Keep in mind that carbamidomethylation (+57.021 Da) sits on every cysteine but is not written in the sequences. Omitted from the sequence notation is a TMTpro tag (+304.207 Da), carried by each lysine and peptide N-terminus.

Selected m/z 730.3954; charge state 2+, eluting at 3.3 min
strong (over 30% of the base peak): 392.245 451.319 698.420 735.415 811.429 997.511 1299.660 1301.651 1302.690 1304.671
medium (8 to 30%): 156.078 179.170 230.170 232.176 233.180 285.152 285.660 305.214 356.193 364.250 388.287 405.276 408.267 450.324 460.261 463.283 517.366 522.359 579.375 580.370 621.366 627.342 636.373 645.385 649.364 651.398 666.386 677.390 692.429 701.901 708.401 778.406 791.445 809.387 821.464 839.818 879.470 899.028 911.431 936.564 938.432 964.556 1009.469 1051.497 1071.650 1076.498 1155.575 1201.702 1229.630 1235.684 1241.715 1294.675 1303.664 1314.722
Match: SAWCEAK
Certainty: confident, 99%
Modifications: only the fixed ones
Chemical formula: C52[13C]14H104N12[15N]4O18S
Theoretical neutral mass: 1458.7786 Da
Cleavages seen: 6 of 6
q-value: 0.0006
Taxon: Homo sapiens
Neutral mass: 1458.776 Da
Order taken from the database: none
Peak assignments: y1 (451.319), y2 (522.359), y3 (651.398), y4 (811.429), y5 (997.511), b1 (392.245), b2 (463.283), b3 (649.364), b4 (809.387), b5 (938.432), b6 (1009.469), a1 (364.250), a3 (621.366), whole tag (305.214)

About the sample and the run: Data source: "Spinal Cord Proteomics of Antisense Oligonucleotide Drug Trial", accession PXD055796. Source species: Homo sapiens. Sample details: run type: fraction series; material: spinal cord tissue; extract: high-pH reversed-phase peptide fraction; fraction: 87. Proteins were cut into peptides with trypsin. The measurements used Orbitrap Astral as the mass spectrometer and HCD for fragmentation.